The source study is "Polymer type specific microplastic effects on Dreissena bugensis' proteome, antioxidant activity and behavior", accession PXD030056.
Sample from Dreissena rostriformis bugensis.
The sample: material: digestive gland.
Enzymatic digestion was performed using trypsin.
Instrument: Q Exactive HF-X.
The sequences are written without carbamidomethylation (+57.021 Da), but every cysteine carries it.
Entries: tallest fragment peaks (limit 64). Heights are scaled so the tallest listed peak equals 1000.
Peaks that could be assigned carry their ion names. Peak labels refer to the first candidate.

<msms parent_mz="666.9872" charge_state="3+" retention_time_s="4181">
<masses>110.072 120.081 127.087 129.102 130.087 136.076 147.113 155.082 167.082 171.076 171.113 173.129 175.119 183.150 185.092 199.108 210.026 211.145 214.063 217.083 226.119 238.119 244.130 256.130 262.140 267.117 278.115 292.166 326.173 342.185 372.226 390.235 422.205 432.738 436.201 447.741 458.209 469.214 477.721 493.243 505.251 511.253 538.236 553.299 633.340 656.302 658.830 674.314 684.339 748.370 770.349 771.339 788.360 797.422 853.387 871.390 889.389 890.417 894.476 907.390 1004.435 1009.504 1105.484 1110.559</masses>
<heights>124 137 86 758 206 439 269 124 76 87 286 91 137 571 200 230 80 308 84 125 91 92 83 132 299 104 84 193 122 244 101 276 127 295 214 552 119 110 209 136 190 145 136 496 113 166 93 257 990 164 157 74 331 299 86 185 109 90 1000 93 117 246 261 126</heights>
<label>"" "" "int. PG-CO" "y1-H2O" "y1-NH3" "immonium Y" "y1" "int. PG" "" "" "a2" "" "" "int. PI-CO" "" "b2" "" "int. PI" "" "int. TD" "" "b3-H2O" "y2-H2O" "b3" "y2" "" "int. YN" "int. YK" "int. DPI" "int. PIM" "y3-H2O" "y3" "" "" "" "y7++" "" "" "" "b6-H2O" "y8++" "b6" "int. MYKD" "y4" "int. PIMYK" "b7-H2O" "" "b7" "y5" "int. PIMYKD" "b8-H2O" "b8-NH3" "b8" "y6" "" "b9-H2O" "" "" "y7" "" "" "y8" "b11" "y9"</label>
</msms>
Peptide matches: {"TPGPGTYNTTDPIMYKDK": "probable"}
Formula: C88H135N21O30S
Error: -0.3 ppm
Share of listed intensity explained: 79%
Precursor neutral mass: 1997.940 Da
Stretches of unproven order: T1-P2, P4-T6